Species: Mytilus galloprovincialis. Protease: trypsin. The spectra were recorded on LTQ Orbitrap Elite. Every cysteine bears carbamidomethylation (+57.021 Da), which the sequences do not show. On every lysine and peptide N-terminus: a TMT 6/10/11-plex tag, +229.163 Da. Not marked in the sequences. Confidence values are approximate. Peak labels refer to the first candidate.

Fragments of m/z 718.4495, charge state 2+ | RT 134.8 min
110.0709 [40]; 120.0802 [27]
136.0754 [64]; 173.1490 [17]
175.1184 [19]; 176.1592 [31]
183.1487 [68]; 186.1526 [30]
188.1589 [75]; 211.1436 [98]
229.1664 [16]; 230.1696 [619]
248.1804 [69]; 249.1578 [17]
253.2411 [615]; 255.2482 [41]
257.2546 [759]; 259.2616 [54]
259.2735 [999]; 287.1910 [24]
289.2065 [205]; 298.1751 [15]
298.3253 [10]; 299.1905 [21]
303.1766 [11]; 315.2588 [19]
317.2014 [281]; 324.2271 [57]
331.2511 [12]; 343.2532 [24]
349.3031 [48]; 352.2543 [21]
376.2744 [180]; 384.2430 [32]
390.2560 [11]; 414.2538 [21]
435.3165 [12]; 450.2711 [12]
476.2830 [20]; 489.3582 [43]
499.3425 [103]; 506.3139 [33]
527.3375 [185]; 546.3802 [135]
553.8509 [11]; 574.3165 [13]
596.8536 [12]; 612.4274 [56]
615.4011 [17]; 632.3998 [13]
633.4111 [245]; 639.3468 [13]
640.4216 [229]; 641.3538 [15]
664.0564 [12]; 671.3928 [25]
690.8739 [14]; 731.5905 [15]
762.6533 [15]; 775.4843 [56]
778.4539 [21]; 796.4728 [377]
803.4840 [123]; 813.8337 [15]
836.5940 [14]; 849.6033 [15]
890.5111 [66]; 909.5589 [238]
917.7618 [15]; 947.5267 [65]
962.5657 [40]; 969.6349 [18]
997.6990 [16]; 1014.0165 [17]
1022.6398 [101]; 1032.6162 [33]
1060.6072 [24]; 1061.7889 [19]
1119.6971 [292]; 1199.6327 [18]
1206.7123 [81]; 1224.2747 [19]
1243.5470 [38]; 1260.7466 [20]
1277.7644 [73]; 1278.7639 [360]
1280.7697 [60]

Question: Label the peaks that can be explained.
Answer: [(376.2744, "y1"), (489.3582, "y2"), (546.3802, "y3"), (633.4111, "y4"), (796.4728, "y5"), (909.5589, "y6"), (1022.6398, "y7"), (1119.6971, "y8"), (317.2014, "b1"), (414.2538, "b2"), (527.3375, "b3"), (640.4216, "b4"), (803.4840, "b5"), (890.5111, "b6"), (615.4011, "y4-H2O"), (289.2065, "a1"), (499.3425, "a3"), (612.4274, "a4"), (775.4843, "a5"), (324.2271, "internal PLL"), (136.0754, "imm. Y"), (230.1696, "intact tag")]

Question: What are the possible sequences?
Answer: SPLLYSGLK
Est. probability: 0.99
Alternatives: none